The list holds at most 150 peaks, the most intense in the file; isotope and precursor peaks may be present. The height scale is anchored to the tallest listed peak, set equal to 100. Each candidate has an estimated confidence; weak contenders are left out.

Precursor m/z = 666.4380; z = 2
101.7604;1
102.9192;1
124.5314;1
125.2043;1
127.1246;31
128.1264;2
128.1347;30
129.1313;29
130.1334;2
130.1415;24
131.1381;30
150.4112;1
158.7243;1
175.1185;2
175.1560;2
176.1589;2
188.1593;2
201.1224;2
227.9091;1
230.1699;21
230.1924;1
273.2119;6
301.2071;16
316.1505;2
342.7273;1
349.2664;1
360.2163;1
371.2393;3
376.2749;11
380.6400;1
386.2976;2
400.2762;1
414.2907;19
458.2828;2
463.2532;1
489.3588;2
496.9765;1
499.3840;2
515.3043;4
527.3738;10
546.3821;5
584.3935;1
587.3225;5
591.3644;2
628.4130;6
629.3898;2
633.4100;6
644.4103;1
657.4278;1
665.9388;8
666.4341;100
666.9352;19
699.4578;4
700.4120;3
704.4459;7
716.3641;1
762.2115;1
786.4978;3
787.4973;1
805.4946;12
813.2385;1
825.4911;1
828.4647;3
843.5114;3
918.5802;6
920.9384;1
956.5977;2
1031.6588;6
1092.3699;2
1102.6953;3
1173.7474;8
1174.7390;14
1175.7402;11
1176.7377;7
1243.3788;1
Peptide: [+229.1629]-ALITASGLK[+229.1629], almost certain
Mods: a TMT 6/10/11-plex tag on the N-terminus and a TMT 6/10/11-plex tag on K9; Chemical formula: C55[13C]8H112N12[15N]2O16; Theoretical neutral mass: 1330.8590 Da; Source protein: Succinate--CoA ligase [ADP-forming] subunit beta, mitochondrial (SUCLA2, Q5F3B9); Position in protein: 418-426; Species: Gallus gallus; Precursor neutral mass: 1330.861 Da; Residues whose order the peaks leave open: none
Fragment ions:
| m/z | ion |
|---|---|
| 376.2749 | y1+ |
| 489.3588 | y2+ |
| 546.3821 | y3+ |
| 633.4100 | y4+ |
| 704.4459 | y5+ |
| 805.4946 | y6+ |
| 918.5802 | y7+ |
| 1031.6588 | y8+ |
| 301.2071 | b1+ |
| 414.2907 | b2+ |
| 527.3738 | b3+ |
| 699.4578 | b5+ |
| 786.4978 | b6+ |
| 843.5114 | b7+ |
| 956.5977 | b8+ |
| 825.4911 | b7-H2O+ |
| 273.2119 | a1+ |
| 386.2976 | a2+ |
| 499.3840 | a3+ |
| 657.4278 | p-H2O++ |
| 666.4341 | p++ |
| 230.1699 | tag ion |
| 127.1246 | tag reporter |
| 128.1264 | tag reporter |
| 128.1347 | tag reporter |
| 129.1313 | tag reporter |
| 130.1334 | tag reporter |
| 130.1415 | tag reporter |
| 131.1381 | tag reporter |
| 666.9352 | p++ isotope |
| 787.4973 | b6+ isotope |

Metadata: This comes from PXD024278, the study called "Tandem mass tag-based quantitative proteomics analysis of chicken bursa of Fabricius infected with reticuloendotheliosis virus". The sample was obtained from Gallus gallus. Experimental condition: strain: specific-pathogen-free chicken; material: bursa of Fabricius; fraction: 8. Proteolysis: trypsin. Tandem mass spectra were obtained on Q Exactive Plus by means of HCD fragmentation.